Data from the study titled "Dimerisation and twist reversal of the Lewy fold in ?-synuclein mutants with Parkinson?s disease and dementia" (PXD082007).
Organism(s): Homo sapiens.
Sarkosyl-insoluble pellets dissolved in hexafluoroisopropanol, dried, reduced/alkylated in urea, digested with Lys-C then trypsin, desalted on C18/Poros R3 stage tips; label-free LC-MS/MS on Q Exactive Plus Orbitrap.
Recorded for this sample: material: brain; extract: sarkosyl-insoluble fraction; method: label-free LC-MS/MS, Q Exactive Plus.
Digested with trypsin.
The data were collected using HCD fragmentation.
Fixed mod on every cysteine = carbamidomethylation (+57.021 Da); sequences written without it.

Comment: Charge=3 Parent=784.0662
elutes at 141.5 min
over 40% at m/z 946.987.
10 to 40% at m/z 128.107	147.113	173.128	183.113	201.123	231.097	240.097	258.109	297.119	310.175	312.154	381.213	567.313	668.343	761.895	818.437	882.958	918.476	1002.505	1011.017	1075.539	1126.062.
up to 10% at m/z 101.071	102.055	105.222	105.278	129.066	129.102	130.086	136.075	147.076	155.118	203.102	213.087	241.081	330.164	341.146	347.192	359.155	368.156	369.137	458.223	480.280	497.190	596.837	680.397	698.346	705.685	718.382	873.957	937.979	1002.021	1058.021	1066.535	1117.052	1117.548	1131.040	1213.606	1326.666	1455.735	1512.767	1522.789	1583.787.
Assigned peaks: 147.113 (y1 +K) | 310.175 (y2 +Y) | 381.213 (y3 +A) | 480.280 (y4 +V) | 567.313 (y5 +S) | 680.397 (y6 +L) | 596.837 (y10^2+) | 718.382 (y12^2+ +NE) | 1522.789 (y13 +S) | 761.895 (y13^2+) | 818.437 (y14^2+ +L) | 882.958 (y15^2+ +E) | 918.476 (y16^2+ +A) | 946.987 (y17^2+ +G) | 1011.017 (y18^2+ +Q) | 1075.539 (y19^2+ +E) | 1126.062 (y20^2+ +T) | 201.123 (b2 +VT) | 330.164 (b3 +E) | 458.223 (b4 +Q) | 129.102 (y1-H2O) | 130.086 (y1-NH3) | 147.076 (y2-NH3^2+) | 873.957 (y15-H2O^2+) | 937.979 (y17-H2O^2+) | 1002.021 (y18-H2O^2+) | 1002.505 (y18-NH3^2+) | 1066.535 (y19-H2O^2+) | 1117.052 (y20-H2O^2+) | 1117.548 (y20-NH3^2+) | 183.113 (b2-H2O) | 312.154 (b3-H2O) | 173.128 (a2) | 129.066 (internal GA) | 203.102 (internal TE-CO) | 213.087 (internal TE-H2O) | 231.097 (internal TE) | 240.097 (internal EQ-H2O) | 258.109 (internal EQ) | 341.146 (internal TEQ-H2O) | 359.155 (internal TEQ) | 101.071 (Imm-Q) | 102.055 (Imm-E) | 136.075 (Imm-Y)
Leading candidate: VTEQGAELSNEERNLLSVAYK (secure)
Modified residues: none
Elemental formula: C100H164N28O37
Theoretical neutral mass: 2349.1812 Da
Precursor error: -1.9 ppm
Observed mass: 2349.177 Da
Specificity: one end was not made by the enzyme